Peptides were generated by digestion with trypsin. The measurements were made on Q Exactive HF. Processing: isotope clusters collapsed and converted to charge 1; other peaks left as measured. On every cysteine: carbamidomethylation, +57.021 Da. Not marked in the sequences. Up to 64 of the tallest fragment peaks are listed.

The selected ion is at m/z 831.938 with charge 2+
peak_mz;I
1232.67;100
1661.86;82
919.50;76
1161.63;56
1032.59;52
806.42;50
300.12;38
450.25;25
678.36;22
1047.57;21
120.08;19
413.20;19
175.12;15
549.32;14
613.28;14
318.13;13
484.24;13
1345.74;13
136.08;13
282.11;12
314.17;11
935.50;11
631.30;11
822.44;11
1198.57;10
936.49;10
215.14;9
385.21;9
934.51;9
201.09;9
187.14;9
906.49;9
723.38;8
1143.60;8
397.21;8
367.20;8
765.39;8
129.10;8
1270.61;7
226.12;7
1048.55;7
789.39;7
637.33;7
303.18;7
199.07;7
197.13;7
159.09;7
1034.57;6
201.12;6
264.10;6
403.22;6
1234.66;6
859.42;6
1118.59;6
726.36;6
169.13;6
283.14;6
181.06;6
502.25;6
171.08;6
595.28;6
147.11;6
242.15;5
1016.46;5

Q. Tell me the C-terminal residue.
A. R = arginine.

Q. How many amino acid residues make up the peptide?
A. The peptide is 14 residues long.

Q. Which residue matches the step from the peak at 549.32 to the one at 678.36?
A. The residue matching the gap of 129.04 is glutamate (E), residue mass 129.04.

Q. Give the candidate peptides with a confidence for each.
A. {"ESTIAEIIQEVFQR": 0.99}

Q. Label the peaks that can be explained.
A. 175.12 = y1; 303.18 = y2; 450.25 = y3; 549.32 = y4; 678.36 = y5; 806.42 = y6; 919.50 = y7; 1032.59 = y8; 1161.63 = y9; 1232.67 = y10; 1345.74 = y11; 318.13 = b3; 502.25 = b5; 631.30 = b6; 789.39 = y6-NH3; 199.07 = b2-H2O; 300.12 = b3-H2O; 413.20 = b4-H2O; 484.24 = b5-H2O; 613.28 = b6-H2O; 726.36 = b7-H2O; 187.14 = internal TI-CO; 197.13 = internal TI-H2O; 201.09 = internal AE; 215.14 = internal TI; 242.15 = internal IQ; 314.17 = internal IAE; 120.08 = imm. F

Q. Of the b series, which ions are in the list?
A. b3, b5 and b6.

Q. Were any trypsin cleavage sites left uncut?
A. None present.